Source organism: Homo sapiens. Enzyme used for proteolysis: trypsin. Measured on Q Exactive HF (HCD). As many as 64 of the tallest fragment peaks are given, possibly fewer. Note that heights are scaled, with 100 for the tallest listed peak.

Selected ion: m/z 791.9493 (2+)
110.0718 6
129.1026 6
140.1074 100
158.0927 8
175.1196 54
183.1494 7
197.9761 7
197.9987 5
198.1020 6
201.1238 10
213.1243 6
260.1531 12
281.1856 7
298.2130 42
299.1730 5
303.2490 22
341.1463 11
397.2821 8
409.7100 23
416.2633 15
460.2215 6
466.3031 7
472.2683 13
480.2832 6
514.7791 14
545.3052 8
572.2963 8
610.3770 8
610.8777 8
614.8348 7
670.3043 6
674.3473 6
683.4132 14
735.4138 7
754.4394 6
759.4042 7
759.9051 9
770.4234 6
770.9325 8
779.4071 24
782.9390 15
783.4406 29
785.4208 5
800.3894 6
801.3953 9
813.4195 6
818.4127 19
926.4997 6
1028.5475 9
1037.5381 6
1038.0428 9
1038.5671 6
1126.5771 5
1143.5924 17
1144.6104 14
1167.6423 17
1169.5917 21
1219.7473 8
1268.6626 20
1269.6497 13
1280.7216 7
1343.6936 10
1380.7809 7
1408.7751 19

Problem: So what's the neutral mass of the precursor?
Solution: Evaluating 2 × (m/z − 1.00728) gives 1581.884 Da.

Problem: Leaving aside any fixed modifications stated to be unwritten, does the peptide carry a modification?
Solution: Yes. The peptide carries the following: propionylation on K2.

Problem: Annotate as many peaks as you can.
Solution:
158.0927 y1-NH3
175.1196 y1
281.1856 b2-NH3
298.2130 b2
397.2821 b3
416.2633 y3
472.2683 y7++
545.3052 y4
674.3473 y5
735.4138 y11++
782.9390 precursor-H2O++
783.4406 precursor-NH3++
813.4195 y6-NH3
926.4997 y7-NH3
1167.6423 b9
1169.5917 y9-NH3
1268.6626 y10-NH3
1280.7216 b10
1380.7809 a11
1408.7751 b11

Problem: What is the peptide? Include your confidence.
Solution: LK[+56.0262]VNELREELQR, probable